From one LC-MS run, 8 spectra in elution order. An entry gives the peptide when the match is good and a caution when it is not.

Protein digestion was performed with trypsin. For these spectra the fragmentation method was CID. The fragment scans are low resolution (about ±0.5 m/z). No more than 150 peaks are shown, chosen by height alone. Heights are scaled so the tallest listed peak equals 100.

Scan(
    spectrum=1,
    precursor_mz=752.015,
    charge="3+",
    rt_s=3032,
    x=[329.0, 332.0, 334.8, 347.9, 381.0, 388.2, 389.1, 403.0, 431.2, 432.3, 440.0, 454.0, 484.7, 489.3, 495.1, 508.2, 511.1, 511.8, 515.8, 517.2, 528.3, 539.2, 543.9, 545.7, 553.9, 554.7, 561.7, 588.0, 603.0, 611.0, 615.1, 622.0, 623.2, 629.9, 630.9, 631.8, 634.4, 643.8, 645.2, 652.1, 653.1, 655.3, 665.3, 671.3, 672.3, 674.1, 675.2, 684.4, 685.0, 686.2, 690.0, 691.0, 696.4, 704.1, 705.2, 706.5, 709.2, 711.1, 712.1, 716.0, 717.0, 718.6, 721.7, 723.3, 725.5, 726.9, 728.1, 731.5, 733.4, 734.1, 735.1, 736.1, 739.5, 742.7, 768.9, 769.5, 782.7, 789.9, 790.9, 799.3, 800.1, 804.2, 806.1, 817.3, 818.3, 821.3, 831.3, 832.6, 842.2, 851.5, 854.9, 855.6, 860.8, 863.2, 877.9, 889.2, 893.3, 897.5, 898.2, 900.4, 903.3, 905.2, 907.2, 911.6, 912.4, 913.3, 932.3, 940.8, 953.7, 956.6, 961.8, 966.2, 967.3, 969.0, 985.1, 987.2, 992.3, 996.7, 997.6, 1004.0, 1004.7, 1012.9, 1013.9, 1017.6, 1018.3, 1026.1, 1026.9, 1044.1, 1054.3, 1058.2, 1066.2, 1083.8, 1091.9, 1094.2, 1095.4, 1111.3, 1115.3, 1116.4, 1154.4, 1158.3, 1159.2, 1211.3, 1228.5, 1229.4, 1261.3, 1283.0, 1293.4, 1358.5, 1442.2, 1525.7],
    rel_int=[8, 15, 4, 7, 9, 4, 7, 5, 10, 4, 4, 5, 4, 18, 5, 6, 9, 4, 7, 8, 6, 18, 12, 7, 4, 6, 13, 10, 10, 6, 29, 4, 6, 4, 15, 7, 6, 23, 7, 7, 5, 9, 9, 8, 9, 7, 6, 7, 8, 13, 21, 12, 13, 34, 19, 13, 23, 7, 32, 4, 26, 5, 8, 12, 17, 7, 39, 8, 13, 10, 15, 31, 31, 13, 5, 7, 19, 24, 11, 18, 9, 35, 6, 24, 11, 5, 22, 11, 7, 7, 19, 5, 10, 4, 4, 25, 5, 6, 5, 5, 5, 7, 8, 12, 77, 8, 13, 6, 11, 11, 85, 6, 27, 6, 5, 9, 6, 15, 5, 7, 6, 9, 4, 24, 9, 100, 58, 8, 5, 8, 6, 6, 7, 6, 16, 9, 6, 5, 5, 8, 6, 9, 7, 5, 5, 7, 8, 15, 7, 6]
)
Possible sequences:
  AMEVDERPTEQYSDIGGLDK at M+1 [possible]
  AMEVDERPTEQ[+0.9840]YSDIGGLDK [unlikely]
Peak labels (top candidate): 489.3 = y5+ | 804.2 = y8+ | 967.3 = y9+ | 1095.4 = y10+ | 712.1 = y13++ | 789.9 = y14++ | 961.8 = y17++ | 1026.1 = y18++ | 728.1 = y19+++ | 332.0 = b3+ | 431.2 = b4+ | 831.3 = b7+ | 1158.3 = b10+ | 643.8 = b11++ | 725.5 = b12++ | 996.7 = b18++ | 817.3 = b14-H2O++ | 911.6 = b16++ or y16++ | 1159.2 = b10+ isotope

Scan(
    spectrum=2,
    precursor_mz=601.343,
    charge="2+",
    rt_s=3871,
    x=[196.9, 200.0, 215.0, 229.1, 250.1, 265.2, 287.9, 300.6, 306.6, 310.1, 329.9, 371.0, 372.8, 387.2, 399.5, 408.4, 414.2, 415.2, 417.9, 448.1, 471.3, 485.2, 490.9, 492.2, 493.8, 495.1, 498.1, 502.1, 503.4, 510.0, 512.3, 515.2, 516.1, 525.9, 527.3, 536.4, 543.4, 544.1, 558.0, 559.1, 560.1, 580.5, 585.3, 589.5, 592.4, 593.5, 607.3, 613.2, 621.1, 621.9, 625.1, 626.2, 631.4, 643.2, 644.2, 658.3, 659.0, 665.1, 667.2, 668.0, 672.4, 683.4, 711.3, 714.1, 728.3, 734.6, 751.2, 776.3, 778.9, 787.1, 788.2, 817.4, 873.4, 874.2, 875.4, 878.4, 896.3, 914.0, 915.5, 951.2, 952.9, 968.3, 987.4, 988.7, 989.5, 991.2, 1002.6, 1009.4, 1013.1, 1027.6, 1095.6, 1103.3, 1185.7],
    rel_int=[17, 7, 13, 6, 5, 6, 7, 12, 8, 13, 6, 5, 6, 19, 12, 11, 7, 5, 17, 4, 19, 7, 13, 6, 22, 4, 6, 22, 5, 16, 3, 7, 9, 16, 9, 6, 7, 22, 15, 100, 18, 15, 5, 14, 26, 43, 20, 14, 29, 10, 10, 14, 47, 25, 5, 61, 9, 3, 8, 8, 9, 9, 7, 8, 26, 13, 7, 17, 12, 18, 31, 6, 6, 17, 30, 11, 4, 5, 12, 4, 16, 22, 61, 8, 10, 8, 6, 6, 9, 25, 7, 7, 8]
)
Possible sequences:
  ITLSQ[+0.9840]VGDVLR [confident]
Peak labels: 287.9 = y2+ | 502.1 = y4+ | 559.1 = y5+ | 658.3 = y6+ | 874.2 = y8+ | 987.4 = y9+ | 215.0 = b2+ | 544.1 = b5+ | 643.2 = b6+ | 196.9 = b2-H2O+ | 310.1 = b3-H2O+ | 626.2 = b6-NH3+ | 896.3 = b9-H2O+ | 1009.4 = b10-H2O+ | 516.1 = a5+ | 387.2 = y3+ or a4+ | 592.4 = prec-H2O++ | 560.1 = y5+ isotope | 644.2 = b6+ isotope

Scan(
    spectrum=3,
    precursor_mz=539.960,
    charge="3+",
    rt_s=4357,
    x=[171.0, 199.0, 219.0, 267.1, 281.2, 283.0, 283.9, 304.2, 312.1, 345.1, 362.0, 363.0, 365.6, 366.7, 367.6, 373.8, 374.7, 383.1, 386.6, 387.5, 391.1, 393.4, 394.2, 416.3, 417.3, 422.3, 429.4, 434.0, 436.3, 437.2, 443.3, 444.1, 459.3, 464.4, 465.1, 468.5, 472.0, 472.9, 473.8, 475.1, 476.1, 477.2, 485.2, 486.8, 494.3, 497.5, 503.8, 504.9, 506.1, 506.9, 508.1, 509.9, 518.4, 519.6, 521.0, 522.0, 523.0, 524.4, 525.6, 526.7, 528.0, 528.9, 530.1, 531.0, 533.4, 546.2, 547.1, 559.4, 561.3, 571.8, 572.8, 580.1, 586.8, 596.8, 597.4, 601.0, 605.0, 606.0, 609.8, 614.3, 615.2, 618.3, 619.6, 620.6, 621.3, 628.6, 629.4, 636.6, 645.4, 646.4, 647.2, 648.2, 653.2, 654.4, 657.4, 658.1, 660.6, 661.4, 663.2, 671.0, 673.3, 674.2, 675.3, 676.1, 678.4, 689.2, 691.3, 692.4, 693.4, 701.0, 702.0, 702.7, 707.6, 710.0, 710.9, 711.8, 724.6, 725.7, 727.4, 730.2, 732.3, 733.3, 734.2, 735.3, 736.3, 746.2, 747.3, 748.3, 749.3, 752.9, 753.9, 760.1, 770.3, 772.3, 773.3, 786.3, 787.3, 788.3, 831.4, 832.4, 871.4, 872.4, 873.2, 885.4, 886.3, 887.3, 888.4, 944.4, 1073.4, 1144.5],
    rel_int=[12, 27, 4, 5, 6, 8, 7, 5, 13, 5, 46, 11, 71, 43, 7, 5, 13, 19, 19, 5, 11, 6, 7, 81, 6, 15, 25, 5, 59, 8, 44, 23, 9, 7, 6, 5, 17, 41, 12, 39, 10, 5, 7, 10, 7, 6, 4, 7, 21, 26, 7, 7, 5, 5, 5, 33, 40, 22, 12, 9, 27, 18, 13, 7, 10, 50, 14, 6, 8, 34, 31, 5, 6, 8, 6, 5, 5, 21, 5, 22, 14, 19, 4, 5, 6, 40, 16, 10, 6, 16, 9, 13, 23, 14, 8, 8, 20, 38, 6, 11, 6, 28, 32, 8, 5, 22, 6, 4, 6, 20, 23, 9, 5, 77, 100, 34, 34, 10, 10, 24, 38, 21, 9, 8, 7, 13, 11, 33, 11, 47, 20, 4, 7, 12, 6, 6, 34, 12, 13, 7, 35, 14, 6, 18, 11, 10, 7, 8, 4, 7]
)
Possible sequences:
  GTKEAVSGGVMGAVGVAK [probable]
Peak labels: 732.3 = y8+ | 831.4 = y9+ | 673.3 = b7+ | 365.6 = b8++ | 787.3 = b9+ | 394.2 = b9++ | 701.0 = b16++ | 416.3 = y9++ or b4+ | 730.2 = b8+ or y16++ | 733.3 = y8+ isotope | 788.3 = b9+ isotope | 832.4 = y9+ isotope

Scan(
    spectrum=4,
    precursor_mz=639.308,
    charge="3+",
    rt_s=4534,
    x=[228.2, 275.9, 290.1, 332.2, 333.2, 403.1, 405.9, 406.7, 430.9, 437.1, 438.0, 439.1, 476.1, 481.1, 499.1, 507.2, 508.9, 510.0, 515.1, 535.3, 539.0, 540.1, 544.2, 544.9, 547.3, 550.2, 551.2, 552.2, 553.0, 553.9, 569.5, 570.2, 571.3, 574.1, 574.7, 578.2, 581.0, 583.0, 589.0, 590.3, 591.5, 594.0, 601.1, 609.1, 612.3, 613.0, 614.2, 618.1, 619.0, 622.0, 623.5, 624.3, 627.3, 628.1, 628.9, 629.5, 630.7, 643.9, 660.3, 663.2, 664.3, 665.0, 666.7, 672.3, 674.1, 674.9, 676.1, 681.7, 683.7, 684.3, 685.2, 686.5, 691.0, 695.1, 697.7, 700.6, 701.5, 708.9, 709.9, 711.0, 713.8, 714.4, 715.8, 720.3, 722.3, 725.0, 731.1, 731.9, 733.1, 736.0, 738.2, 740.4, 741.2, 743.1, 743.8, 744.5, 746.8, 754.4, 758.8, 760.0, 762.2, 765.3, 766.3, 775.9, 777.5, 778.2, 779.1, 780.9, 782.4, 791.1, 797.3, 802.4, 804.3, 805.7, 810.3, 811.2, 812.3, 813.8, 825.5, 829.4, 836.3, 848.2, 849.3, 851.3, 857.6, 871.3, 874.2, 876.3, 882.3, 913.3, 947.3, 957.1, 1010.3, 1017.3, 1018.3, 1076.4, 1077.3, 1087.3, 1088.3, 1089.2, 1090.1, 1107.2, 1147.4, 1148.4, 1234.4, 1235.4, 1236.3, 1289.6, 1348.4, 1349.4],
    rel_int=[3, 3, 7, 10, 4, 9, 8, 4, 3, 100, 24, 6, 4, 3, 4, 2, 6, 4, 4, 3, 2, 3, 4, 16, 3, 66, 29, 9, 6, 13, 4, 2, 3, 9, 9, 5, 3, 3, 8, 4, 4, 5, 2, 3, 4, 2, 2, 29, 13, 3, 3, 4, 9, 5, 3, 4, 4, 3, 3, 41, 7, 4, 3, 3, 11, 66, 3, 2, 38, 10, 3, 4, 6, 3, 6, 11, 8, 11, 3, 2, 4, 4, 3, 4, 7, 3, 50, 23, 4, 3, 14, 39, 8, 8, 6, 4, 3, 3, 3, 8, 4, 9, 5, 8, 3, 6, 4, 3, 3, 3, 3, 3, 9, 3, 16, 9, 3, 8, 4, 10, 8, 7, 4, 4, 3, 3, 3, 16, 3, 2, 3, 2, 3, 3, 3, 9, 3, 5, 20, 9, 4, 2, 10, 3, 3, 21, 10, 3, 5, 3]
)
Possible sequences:
  EQ[+0.9840]QEDFKEAFLLFDR [likely]
  EQQ[+0.9840]EDFKEAFLLFDR [unlikely]
These differ only in where the modification sits.
Peak labels (top candidate): 290.1 = y2+ | 437.1 = y3+ | 550.2 = y4+ | 663.2 = y5+ | 332.2 = y5++ | 810.3 = y6+ | 700.6 = y11++ | 765.3 = y12++ | 829.4 = y13++ | 778.2 = b6+ | 553.9 = b9++ | 627.3 = b10++ | 683.7 = b11++ | 740.4 = b12++ | 760.0 = b6-H2O+ | 1088.3 = b9-H2O+ | 1235.4 = b10-H2O+ | 618.1 = b10-H2O++ | 674.9 = b11-H2O++ | 731.1 = b12-H2O++ | 438.0 = y3+ isotope | 551.2 = y4+ isotope | 664.3 = y5+ isotope | 779.1 = b6+ isotope | 811.2 = y6+ isotope | 1089.2 = b9-H2O+ isotope | 1236.3 = b10-H2O+ isotope

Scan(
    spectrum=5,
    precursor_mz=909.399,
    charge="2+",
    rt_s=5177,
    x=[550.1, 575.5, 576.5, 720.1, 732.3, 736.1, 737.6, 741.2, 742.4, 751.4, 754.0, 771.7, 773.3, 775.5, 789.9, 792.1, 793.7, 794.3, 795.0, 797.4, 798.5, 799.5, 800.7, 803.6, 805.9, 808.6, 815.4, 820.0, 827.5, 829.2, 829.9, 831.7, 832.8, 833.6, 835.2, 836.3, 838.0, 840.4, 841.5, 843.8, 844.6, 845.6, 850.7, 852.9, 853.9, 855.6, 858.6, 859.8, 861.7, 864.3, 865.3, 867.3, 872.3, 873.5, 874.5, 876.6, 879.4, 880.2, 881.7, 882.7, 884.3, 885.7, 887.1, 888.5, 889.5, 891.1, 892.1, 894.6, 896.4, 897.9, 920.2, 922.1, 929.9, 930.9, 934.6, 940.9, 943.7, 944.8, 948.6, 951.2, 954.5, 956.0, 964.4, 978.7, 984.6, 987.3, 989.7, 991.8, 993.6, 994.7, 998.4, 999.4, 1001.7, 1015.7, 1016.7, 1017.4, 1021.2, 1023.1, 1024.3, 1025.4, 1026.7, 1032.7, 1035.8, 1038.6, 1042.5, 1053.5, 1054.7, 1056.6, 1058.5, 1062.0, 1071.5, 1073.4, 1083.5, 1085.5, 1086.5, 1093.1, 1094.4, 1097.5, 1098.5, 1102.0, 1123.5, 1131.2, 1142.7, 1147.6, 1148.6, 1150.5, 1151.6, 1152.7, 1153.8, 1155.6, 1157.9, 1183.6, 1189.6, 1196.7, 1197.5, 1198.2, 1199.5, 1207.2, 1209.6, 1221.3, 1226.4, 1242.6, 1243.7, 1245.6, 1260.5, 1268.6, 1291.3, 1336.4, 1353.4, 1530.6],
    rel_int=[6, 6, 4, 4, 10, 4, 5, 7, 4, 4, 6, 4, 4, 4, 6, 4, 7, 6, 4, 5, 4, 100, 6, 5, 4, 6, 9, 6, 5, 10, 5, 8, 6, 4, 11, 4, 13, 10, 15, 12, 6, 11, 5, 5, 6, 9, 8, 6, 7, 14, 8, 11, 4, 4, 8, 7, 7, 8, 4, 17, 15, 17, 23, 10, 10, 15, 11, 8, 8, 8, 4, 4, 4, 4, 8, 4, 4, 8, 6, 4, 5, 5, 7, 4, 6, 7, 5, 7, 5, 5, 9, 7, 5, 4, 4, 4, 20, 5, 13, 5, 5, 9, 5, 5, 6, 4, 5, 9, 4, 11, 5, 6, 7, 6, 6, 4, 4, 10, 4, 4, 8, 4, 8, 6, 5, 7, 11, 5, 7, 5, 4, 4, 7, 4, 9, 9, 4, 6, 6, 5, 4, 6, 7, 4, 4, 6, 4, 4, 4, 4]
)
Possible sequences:
  GYPFN[+0.9840]DVC[+57.0215]QWFIDR [possible]
Peak labels: 864.3 = y6+ | 1024.3 = y7+ | 1123.5 = y8+ | 799.5 = y12++ | 794.3 = b7+ | 954.5 = b8+ | 1268.6 = b10+ | 865.3 = y6+ isotope | 1025.4 = y7+ isotope

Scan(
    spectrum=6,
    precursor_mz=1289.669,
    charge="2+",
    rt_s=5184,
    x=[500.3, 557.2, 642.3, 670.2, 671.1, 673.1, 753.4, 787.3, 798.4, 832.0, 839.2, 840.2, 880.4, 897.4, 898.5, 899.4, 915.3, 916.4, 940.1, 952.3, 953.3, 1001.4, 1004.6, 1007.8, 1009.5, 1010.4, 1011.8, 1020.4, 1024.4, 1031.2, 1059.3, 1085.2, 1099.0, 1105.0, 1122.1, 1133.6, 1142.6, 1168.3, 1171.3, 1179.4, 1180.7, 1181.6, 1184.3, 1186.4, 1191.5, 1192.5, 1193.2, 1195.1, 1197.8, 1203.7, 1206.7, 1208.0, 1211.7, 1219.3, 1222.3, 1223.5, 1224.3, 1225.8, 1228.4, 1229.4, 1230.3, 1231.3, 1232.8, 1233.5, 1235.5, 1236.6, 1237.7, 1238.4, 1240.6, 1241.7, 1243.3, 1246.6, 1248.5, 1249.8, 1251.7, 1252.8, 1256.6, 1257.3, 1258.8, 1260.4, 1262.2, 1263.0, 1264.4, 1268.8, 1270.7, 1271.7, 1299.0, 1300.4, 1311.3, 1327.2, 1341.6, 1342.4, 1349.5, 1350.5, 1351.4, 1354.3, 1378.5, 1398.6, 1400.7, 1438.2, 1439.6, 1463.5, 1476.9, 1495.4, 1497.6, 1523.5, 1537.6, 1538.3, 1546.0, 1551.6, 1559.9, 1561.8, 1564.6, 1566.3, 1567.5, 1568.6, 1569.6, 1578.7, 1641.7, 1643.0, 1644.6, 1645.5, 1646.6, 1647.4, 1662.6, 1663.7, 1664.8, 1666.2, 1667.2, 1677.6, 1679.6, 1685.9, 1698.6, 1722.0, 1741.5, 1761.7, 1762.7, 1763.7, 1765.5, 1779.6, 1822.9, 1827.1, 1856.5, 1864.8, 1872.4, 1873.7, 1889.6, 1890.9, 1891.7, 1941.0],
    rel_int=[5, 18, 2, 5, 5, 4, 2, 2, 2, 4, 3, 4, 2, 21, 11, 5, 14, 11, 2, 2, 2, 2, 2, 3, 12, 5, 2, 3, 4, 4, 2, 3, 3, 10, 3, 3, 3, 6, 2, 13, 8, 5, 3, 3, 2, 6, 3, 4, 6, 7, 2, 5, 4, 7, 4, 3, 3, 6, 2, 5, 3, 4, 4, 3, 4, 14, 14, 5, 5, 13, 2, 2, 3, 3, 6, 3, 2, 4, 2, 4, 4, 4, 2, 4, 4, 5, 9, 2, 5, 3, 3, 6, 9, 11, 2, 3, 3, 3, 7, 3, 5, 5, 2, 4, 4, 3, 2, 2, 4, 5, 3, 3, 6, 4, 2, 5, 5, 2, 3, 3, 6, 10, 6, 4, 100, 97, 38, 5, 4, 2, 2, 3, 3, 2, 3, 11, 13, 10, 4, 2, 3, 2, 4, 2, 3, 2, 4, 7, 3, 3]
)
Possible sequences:
  ELGAFGLQVPSELGGLGLSNTQYAR at M+1 [possible]
  ELGAFGLQ[+0.9840]VPSELGGLGLSNTQYAR [unlikely]
  ELGAFGLQVPSELGGLGLSN[+0.9840]TQYAR [unlikely]
  ELGAFGLQVPSELGGLGLSNTQ[+0.9840]YAR [unlikely]
Peak labels (top candidate): 839.2 = y7+ | 952.3 = y8+ | 1009.5 = y9+ | 1179.4 = y11+ | 1236.6 = y12+ | 1349.5 = y13+ | 1662.6 = y16+ | 1761.7 = y17+ | 915.3 = b9+ | 1228.4 = b12+ | 1341.6 = b13+ | 1398.6 = b14+ | 1568.6 = b16+ | 557.2 = b6-H2O+ | 670.2 = b7-H2O+ | 897.4 = b9-H2O+ | 898.5 = b9-H2O+ isotope | 1010.4 = y9+ isotope | 1569.6 = b16+ isotope | 1663.7 = y16+ isotope | 1762.7 = y17+ isotope

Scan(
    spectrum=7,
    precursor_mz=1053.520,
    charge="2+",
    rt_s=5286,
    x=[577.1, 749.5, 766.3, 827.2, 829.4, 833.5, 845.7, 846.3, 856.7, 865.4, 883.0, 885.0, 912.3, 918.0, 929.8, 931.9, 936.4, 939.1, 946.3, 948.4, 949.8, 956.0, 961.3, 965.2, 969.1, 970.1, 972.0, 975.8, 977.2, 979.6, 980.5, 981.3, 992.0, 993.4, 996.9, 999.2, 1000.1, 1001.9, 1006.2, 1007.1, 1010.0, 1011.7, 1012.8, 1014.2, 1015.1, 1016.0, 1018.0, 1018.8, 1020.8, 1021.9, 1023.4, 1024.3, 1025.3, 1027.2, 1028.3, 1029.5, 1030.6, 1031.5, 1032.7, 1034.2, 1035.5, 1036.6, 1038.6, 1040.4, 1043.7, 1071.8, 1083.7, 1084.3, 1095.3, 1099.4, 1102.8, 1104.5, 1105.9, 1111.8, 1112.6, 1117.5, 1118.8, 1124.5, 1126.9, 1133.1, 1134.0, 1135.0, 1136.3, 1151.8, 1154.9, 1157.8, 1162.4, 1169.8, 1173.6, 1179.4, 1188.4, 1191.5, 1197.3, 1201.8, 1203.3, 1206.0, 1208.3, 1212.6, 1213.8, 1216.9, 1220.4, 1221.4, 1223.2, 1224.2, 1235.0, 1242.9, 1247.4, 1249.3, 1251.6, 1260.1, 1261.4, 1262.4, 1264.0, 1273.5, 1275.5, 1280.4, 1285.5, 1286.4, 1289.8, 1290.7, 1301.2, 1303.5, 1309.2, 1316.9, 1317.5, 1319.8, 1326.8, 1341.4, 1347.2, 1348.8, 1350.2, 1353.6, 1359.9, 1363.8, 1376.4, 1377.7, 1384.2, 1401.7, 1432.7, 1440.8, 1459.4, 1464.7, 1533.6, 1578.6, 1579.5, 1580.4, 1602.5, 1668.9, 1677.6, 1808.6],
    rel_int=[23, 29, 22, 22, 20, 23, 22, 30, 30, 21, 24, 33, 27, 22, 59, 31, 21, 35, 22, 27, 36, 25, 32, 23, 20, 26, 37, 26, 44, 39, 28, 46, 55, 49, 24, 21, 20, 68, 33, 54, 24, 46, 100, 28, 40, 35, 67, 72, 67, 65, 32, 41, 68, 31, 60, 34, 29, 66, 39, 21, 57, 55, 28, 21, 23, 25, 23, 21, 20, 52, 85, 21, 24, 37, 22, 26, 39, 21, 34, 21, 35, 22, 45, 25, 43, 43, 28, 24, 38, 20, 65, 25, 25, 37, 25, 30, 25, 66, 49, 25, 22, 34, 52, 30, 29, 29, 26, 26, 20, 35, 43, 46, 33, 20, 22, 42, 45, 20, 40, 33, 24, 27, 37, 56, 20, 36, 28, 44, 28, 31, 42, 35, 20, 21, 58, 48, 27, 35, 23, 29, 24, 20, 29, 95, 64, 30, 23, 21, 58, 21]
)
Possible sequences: unknown

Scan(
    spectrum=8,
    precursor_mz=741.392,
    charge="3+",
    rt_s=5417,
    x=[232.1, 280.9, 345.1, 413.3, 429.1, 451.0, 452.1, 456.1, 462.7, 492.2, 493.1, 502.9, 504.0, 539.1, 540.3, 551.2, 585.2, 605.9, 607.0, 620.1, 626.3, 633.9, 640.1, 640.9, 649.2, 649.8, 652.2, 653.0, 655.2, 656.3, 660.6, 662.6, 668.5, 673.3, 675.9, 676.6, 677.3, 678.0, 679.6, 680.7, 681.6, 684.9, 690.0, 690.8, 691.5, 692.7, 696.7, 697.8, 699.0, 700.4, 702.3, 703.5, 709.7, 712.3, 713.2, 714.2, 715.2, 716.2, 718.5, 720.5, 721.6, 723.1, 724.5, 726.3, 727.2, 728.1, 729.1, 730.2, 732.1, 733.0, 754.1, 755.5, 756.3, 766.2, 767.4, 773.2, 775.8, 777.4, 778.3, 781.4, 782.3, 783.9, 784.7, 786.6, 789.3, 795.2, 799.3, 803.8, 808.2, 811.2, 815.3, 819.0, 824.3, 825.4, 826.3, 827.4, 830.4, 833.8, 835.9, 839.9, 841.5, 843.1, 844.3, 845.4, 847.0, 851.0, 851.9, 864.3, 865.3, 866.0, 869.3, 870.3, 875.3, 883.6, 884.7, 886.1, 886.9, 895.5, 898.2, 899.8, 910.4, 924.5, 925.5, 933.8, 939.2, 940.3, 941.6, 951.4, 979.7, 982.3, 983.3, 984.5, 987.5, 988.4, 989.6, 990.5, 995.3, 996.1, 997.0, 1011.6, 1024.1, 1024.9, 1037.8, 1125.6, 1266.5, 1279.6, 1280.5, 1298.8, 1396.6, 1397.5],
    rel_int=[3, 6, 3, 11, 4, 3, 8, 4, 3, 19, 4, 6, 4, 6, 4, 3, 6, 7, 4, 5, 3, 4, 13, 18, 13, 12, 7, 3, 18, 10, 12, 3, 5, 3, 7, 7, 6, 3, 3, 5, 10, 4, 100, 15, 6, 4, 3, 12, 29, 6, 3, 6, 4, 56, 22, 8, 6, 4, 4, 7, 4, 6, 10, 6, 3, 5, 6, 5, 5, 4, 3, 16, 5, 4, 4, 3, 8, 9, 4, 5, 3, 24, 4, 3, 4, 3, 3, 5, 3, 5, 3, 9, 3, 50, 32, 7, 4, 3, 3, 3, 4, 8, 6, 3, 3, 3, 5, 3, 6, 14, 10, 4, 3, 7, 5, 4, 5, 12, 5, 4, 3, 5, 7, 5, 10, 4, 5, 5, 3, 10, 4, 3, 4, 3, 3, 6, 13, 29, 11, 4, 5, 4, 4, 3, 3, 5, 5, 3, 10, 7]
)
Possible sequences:
  LGDAVEQGVINNSVLGYFIGR at M+1 [probable]
Peak labels: 232.1 = y2+ | 345.1 = y3+ | 492.2 = y4+ | 655.2 = y5+ | 712.3 = y6+ | 825.4 = y7+ | 413.3 = y7++ | 1125.6 = y10+ | 819.0 = y15++ | 456.1 = b5+ | 585.2 = b6+ | 869.3 = b9+ | 649.2 = b13++ | 1396.6 = b14+ | 699.0 = b14++ | 755.5 = b15++ | 783.9 = b16++ | 939.2 = b18++ | 995.3 = b19++ | 690.0 = b14-H2O++ | 493.1 = y4+ isotope | 656.3 = y5+ isotope | 826.3 = y7+ isotope | 870.3 = b9+ isotope | 1397.5 = b14+ isotope